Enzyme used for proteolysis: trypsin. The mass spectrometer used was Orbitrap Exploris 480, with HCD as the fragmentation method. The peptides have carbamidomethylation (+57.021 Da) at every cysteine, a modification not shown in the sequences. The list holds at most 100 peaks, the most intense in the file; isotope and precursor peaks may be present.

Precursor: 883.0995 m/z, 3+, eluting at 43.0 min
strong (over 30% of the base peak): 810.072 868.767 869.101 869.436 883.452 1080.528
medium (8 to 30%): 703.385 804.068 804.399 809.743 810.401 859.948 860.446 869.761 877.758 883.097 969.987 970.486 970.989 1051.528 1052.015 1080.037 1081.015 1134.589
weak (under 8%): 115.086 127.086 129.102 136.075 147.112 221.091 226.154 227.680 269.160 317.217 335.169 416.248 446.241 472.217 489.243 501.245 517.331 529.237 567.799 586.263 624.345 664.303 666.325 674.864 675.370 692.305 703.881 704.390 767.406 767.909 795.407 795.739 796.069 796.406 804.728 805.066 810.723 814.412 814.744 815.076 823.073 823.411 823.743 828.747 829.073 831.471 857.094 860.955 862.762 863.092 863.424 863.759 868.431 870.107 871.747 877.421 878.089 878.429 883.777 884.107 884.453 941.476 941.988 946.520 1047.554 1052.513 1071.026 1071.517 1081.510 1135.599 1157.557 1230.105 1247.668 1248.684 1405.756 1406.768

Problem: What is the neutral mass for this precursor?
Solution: In daltons, 2646.277, from (m/z − 1.00728) × 3.

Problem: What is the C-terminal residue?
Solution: Lysine [K].

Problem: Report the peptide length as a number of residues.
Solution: The peptide is 26 residues long.

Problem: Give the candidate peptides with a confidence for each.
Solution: YGPK[+43.0058]GYGYGQGAGTLSTDKGESLGIK (0.90)

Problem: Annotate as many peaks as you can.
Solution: 147.112 = y1; 317.217 = y3; 517.331 = y5; 703.385 = y7; 416.248 = y8^2+; 946.520 = y9; 1047.554 = y10; 1134.589 = y11; 567.799 = y11^2+; 1247.668 = y12; 624.345 = y12^2+; 674.864 = y13^2+; 1405.756 = y14; 767.406 = y16^2+; 859.948 = y18^2+; 941.476 = y19^2+; 969.987 = y20^2+; 1051.528 = y21^2+; 1080.037 = y22^2+; 809.743 = y24^3+; 828.747 = y25^3+; 221.091 = b2; 489.243 = b4; 586.263 = b11^2+; 129.102 = y1-H2O; 1071.026 = y22-H2O^2+; 1071.517 = y22-NH3^2+; 472.217 = b4-NH3; 529.237 = b5-NH3; 692.305 = b6-NH3; 1157.557 = b23-NH3^2+; 877.421 = precursor-NH3^3+; 883.097 = precursor^3+; 269.160 = internal PK[+43.0058]; 136.075 = imm Y; 675.370 = y13^2+ isotope; 704.390 = y7 isotope; 767.909 = y16^2+ isotope; 810.072 = y24^3+ isotope; 810.401 = y24^3+ 2nd isotope; 860.446 = y18^2+ isotope; 860.955 = y18^2+ 2nd isotope; 877.758 = precursor-NH3^3+ isotope; 878.089 = precursor-NH3^3+ 2nd isotope; 878.429 = precursor-NH3^3+ 3rd isotope; 970.486 = y20^2+ isotope; 970.989 = y20^2+ 2nd isotope; 1135.599 = y11 isotope; 1406.768 = y14 isotope